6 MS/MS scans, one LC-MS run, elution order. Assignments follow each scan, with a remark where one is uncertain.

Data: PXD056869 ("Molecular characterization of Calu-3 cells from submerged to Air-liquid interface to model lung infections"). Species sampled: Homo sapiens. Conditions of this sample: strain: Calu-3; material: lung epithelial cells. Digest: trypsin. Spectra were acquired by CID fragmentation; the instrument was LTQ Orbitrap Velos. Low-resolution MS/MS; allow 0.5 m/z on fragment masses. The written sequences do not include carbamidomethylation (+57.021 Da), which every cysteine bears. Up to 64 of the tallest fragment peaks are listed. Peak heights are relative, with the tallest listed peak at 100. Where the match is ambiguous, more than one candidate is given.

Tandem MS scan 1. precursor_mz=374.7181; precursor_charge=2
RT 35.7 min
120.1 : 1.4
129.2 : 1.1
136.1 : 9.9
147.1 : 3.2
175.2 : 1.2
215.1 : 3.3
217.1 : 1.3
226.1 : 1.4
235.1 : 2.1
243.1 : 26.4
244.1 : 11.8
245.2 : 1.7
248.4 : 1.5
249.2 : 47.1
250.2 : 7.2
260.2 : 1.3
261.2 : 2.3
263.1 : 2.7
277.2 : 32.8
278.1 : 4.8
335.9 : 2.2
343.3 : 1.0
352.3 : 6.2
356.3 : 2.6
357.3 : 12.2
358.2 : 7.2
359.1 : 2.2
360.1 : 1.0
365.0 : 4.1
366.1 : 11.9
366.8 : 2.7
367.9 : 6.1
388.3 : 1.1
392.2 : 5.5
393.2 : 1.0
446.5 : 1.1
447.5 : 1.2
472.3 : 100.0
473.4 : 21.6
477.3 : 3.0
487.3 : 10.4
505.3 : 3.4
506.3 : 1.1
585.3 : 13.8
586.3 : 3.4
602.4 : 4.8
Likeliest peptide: EGGFLLL - tentative; alternatively DKSGTLK - doubtful
Another sequence also explains some of the peaks.
Fragment annotation for the first candidate:
505.3  y4+
506.3  y4+ M+1

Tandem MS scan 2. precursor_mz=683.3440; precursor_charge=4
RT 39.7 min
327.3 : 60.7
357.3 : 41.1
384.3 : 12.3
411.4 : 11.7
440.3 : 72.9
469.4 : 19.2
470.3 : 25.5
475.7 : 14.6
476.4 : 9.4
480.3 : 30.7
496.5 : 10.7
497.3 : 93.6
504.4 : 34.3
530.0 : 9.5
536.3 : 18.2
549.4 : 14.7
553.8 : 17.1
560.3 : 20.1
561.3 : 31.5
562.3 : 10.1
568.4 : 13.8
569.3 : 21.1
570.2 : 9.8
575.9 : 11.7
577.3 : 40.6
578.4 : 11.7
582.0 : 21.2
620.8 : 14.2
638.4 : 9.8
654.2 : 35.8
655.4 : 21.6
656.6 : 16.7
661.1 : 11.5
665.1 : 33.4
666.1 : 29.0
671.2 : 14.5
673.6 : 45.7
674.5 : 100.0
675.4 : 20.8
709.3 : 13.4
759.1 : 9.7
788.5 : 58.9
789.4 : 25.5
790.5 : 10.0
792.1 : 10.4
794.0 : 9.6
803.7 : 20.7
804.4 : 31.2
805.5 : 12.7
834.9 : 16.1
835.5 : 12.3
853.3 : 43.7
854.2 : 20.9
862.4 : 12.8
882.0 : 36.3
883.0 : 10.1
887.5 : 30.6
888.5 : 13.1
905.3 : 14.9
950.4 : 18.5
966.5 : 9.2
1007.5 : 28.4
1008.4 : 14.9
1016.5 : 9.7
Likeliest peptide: QVEVTVHKGDECQ[+0.9840]LVGPAQPSHWK - leaning; alternatively QVEVTVHKGDECQLVGPAQPSHWK as its M+1 isotope - doubtful; alternatively Q[+0.9840]VEVTVHKGDECQLVGPAQPSHWK - doubtful
Fragment annotation for the first candidate:
853.3  y7+
357.3  b3+
654.2  y5+
1007.5  y9+
470.3  y3+
854.2  y7+ M+1
950.4  y8+
1008.4  y9+ M+1
638.4  b6-H2O+

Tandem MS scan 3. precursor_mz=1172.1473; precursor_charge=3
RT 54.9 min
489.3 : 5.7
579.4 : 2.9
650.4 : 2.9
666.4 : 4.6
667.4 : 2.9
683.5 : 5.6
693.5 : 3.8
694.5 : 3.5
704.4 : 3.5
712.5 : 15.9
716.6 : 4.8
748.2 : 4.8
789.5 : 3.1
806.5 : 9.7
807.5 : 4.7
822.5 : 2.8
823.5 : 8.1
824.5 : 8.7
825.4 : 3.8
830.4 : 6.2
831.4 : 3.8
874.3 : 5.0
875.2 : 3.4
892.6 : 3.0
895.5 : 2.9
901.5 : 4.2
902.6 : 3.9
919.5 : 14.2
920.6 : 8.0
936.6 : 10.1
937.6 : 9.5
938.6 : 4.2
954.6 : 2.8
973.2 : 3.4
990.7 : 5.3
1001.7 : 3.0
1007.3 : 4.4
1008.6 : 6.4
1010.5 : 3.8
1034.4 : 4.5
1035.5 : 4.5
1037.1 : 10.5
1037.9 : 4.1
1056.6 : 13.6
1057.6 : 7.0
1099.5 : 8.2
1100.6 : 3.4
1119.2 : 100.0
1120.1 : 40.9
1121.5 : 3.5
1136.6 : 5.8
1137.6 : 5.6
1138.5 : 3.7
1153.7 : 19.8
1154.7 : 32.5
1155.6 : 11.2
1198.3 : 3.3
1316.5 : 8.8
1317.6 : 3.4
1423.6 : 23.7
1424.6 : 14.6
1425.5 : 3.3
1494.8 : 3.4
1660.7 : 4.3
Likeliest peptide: GCGEGCGPQGCPVCLAEETAPYESNEACGQLR as its M+1 isotope - doubtful; alternatively GCGEGCGPQGCPVCLAEETAPYESN[+0.9840]EACGQLR - doubtful; alternatively GCGEGCGPQ[+0.9840]GCPVCLAEETAPYESNEACGQLR - doubtful
Fragment annotation for the first candidate:
1423.6  y12+
712.5  y12++
1424.6  y12+ M+1
1037.1  b20-H2O++
1316.5  b13+
1099.5  y19++
1034.4  y9+
1660.7  b16+
704.4  y6+
1317.6  b13+ M+1
1494.8  y13+
895.5  b17++

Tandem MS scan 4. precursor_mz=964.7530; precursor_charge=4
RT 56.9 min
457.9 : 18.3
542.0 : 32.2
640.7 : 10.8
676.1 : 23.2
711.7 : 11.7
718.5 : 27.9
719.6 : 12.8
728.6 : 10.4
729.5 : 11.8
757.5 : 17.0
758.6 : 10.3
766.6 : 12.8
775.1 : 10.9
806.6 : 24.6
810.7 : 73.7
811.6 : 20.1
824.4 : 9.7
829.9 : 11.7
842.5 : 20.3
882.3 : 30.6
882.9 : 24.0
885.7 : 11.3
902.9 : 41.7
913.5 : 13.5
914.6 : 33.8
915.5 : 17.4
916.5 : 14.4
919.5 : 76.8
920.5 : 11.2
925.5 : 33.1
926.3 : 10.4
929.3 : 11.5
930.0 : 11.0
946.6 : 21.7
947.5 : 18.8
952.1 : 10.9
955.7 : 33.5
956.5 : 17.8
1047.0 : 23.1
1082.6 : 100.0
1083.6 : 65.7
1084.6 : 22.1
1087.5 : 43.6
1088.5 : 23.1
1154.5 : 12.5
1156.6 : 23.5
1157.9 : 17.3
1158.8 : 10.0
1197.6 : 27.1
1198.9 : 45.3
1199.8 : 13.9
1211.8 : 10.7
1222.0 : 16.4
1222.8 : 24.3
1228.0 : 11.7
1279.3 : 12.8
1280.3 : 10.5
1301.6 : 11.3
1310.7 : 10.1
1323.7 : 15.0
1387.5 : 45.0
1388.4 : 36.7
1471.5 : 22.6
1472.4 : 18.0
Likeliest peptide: RVEIQMPKPAEAPTAPSPAQTLENSEPAPVSQLQSR as its M+1 isotope - doubtful; alternatively RVEIQ[+0.9840]MPKPAEAPTAPSPAQTLENSEPAPVSQLQSR - doubtful; alternatively RVEIQMPKPAEAPTAPSPAQ[+0.9840]TLENSEPAPVSQLQSR - doubtful; alternatively RVEIQMPKPAEAPTAPSPAQTLEN[+0.9840]SEPAPVSQLQSR - doubtful
Fragment annotation for the first candidate:
1082.6  y10+
810.7  b15++
1083.6  y10+ M+1
1198.9  b34+++
1387.5  b26++
902.9  b17++
914.6  y8+
925.5  b26+++
542.0  y10++
882.3  b25+++
718.5  y6+
676.1  b12++
1471.5  b28++
457.9  y8++
915.5  y8+ M+1
1157.9  b22++ or y33+++
757.5  b6+
719.6  y6+ M+1
1279.3  b24++
1154.5  y22++
729.5  a6+
775.1  b14++
1211.8  y11+
758.6  b6+ M+1

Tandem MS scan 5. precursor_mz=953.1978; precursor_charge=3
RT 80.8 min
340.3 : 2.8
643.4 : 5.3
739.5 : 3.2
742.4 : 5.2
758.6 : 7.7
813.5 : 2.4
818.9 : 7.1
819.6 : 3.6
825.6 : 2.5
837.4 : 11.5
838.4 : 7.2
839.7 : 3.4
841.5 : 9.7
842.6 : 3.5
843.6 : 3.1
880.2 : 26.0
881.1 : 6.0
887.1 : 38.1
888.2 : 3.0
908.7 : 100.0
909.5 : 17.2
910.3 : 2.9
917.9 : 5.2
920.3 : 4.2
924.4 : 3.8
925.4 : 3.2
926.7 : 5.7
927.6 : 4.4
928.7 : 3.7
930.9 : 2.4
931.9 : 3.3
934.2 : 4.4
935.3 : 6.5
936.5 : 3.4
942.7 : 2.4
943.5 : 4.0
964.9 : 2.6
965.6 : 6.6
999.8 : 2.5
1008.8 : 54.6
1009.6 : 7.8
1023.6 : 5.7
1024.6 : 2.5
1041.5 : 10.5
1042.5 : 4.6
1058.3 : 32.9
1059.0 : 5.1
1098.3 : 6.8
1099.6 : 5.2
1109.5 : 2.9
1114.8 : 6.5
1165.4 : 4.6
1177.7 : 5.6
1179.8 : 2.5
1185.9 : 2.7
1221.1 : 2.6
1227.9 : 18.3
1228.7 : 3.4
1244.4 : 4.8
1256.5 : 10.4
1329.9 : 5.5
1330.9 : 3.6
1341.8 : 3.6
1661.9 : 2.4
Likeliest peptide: VVFGPELVSLGPEEQFTVLSLSAGRPK as its M+1 isotope - fairly confident
Explained intensity: 57%
Fragment annotation:
908.7  y17++
1008.8  y19++
887.1  y25+++
1058.3  y20++
880.2  y16++
1227.9  y23++
1041.5  b10+
1256.5  y24++
841.5  b8+
742.4  b7+
1042.5  b10+ M+1
842.6  b8+ M+1
1661.9  y15+

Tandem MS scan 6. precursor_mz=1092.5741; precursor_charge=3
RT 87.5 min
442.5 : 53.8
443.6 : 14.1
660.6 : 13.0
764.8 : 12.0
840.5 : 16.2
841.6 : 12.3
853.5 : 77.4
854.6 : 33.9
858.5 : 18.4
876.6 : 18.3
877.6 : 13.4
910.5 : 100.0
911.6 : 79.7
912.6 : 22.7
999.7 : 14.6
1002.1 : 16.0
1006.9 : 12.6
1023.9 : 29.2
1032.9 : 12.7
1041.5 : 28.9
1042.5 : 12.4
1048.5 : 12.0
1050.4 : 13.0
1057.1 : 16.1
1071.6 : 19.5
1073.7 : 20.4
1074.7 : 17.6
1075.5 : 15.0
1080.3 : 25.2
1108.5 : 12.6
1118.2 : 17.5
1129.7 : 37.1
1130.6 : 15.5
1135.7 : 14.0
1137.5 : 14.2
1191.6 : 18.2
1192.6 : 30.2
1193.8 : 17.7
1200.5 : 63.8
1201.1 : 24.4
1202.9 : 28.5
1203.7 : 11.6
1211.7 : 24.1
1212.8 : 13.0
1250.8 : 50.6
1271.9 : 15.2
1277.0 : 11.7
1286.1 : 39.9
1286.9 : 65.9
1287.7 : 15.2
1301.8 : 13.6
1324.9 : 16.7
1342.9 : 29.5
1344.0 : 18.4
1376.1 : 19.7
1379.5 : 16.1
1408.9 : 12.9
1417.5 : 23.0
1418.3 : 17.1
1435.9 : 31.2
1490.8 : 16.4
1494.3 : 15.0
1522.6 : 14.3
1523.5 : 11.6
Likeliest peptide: STLITDGSTPINLFNTAFGLLGMGPEGQPLGR as its M+1 isotope - leaning; alternatively STLITDGSTPIN[+0.9840]LFNTAFGLLGMGPEGQPLGR - doubtful; alternatively STLITDGSTPINLFN[+0.9840]TAFGLLGMGPEGQPLGR - doubtful
Fragment annotation for the first candidate:
910.5  y9+
853.5  y8+
1200.5  y23++ or b12+
442.5  y4+
1250.8  y24++
854.6  y8+ M+1
1041.5  y10+
1211.7  y12+ or b24++
1417.5  b28++
858.5  b9-H2O+
876.6  b9+
1324.9  b26++ or y13+
1522.6  b30++
443.6  y4+ M+1
1032.9  b20++
1042.5  y10+ M+1